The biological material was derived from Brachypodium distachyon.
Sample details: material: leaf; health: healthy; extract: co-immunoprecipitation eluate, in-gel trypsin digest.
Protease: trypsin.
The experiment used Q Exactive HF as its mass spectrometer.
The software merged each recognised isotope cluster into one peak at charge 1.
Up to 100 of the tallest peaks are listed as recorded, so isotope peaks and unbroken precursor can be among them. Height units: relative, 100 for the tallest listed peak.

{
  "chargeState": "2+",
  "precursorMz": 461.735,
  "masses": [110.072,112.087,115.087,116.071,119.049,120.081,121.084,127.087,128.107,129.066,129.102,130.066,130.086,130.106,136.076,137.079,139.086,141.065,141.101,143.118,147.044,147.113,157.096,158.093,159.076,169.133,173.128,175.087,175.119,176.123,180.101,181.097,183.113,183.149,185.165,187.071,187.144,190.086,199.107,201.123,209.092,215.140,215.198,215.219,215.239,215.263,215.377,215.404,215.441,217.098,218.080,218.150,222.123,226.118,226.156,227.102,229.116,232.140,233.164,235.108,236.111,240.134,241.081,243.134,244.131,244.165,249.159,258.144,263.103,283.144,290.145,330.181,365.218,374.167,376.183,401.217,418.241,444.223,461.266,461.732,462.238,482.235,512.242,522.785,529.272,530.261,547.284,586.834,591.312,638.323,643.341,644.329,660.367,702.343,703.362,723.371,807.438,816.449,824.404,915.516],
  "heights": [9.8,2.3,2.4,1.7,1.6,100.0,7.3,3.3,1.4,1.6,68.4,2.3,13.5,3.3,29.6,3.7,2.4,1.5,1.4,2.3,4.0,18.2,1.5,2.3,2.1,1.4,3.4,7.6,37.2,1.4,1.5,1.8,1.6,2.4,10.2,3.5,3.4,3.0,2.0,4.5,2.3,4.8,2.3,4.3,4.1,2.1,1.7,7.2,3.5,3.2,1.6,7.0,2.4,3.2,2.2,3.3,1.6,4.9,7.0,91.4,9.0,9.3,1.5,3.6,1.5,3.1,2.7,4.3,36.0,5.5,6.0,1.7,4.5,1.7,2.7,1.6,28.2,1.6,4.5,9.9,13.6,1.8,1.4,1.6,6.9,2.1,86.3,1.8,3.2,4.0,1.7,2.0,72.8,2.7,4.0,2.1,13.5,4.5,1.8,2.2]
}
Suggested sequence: DFIEKDR 0.99
PTMs: none
Elemental formula: C40H63N11O14
Monoisotopic mass: 921.4556 Da
Share of listed intensity explained: 60%
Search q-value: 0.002
Measured neutral mass: 921.455 Da
Peptide ends: one end was not made by the enzyme
Fragment assignments: 120.081 immonium F; 235.108 a2; 547.284 y4; 660.367 y5; 175.119 y1; 263.103 b2; 418.241 y3; 807.438 y6; 461.732 precursor++; 240.134 internal EK-H2O; 236.111 a2 13C; 121.084 immonium F 13C; 529.272 y4-H2O; 290.145 y2; 215.140 internal IE-CO; 258.144 internal EK; 243.134 internal IE; 376.183 b3; 112.087 immonium R-NH3; 158.093 y1-NH3; 530.261 y4-NH3; 643.341 y5-NH3; 401.217 y3-NH3; 244.131 internal KD; 176.123 y1 13C